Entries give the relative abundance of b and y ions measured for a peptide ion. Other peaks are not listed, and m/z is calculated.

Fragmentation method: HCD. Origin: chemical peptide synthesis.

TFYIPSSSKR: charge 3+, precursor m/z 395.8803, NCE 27
175.119 4 y1
249.123 11 b2
282.659 1 y5^2
331.185 100 y6^2
387.727 10 y7^2
412.187 2 b3
469.259 3 y8^2
477.278 6 y4
564.310 12 y5
661.363 72 y6
774.447 2 y7

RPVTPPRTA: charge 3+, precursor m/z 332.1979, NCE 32
191.103 2 y2
254.161 42 b2
271.158 13 y5^2
276.169 3 b5^2
347.204 8 y3
353.230 65 b3
444.257 100 y4
454.277 20 b4
541.309 66 y5
642.357 1 y6

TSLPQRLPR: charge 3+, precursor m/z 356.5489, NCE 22
189.087 10 b2
335.211 1 y5^2
383.738 96 y6^2
440.280 79 y7^2
483.796 100 y8^2

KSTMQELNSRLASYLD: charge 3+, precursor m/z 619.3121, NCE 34
134.045 93 y1
216.134 8 b2
247.129 38 y2
317.182 3 b3
448.222 6 b4
576.281 6 b5
588.296 19 b10^2
644.838 8 b11^2
680.356 35 b12^2
681.345 6 y6
705.324 12 b6
723.872 100 b13^2
805.404 66 b14^2
818.408 6 b7
861.946 9 b15^2
864.417 7 y15^2
1038.521 4 y9

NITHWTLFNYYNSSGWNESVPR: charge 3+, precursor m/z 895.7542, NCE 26
175.119 7 y1
228.134 2 b2
272.172 100 y2
371.240 10 y3
444.222 3 y7^2
458.272 22 y4
466.241 5 b4
507.264 2 b8^2
564.285 11 b9^2
587.315 15 y5
645.817 22 b10^2
652.320 13 b5
698.318 3 y12^2
701.358 33 y6
727.349 6 b11^2
753.368 11 b6
784.370 3 b12^2
827.886 8 b13^2
866.452 23 b7
887.437 28 y7
944.458 45 y8
1013.520 23 b8
1031.490 32 y9
1118.522 30 y10
1127.563 37 b9
1232.565 40 y11
1290.627 30 b10
1395.629 9 y12
1453.690 10 b11

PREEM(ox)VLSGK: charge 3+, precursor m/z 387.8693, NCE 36
147.113 45 y1
192.106 4 b3^2
202.629 1 y4^2
204.134 57 y2
254.161 26 b2
256.627 32 b4^2
291.166 100 y3
330.145 25 b5^2
383.204 14 b3
404.250 35 y4
503.319 7 y5
508.247 1 b9^2
512.246 94 b4
659.282 39 b5
758.350 7 b6

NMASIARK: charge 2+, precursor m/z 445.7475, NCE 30
147.113 15 y1
246.091 29 b2
287.687 3 y5^2
317.128 12 b3
323.206 7 y6^2
374.251 9 y3
388.726 8 y7^2
487.335 10 y4
574.367 50 y5
645.404 100 y6
744.382 5 b7
776.445 8 y7

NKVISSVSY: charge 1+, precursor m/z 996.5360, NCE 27
243.145 22 b2
342.214 42 b3
455.298 55 b4
542.330 28 b5
629.362 27 b6
655.330 16 y6
728.430 100 b7
815.462 36 b8

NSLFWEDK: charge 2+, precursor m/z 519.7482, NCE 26
147.113 4 y1
202.082 34 b2
262.140 15 y2
315.166 27 b3
362.669 6 y5^2
391.182 12 y3
419.211 3 y6^2
462.235 3 b4
462.727 2 y7^2
577.262 43 y4
724.330 100 y5
837.414 57 y6
924.446 16 y7